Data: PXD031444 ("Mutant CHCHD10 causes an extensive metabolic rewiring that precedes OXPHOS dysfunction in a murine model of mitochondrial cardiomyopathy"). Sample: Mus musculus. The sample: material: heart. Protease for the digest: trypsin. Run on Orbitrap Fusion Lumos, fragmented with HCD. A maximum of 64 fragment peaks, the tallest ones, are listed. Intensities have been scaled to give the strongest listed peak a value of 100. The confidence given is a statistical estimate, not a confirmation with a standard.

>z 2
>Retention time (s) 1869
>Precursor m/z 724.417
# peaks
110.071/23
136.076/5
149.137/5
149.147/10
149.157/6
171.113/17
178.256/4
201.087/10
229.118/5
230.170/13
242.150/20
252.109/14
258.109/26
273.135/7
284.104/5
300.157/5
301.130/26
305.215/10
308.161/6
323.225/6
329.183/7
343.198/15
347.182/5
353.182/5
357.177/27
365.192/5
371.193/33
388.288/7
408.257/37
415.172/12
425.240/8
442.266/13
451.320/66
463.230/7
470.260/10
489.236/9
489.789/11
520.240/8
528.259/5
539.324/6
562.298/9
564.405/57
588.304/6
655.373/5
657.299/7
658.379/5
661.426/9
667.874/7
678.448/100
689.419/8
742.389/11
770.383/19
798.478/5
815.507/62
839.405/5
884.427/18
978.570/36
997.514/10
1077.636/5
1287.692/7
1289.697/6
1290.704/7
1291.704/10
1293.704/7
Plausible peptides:
1. IGAEVYHNLK(+304.21) 99%
Formula: C60[13C]7H107N15[15N]2O18 | Intensity explained: 76% | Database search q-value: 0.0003
Assigned peaks: 451.32: y1, 564.41: y2, 678.45: y3, 815.51: y4, 978.57: y5, 489.79: y5++, 1077.64: y6, 539.32: y6++, 667.87: y9++, 171.11: b2, 242.15: b3, 371.19: b4, 470.26: b5, 770.38: b7, 884.43: b8, 997.51: b9, 661.43: y3-NH3, 798.48: y4-NH3, 353.18: b4-H2O, 343.20: a4, 442.27: a5, 742.39: a7, 201.09: internal AE, 229.12: internal EV, 252.11: internal HN, 258.11: internal GAE, 273.14: internal YH-CO, 300.16: internal AEV, 301.13: internal YH, 357.18: internal GAEV, 365.19: internal HNL, 415.17: internal YHN, 528.26: internal YHNL, 110.07: H immonium, 136.08: Y immonium, 305.22: cleaved tag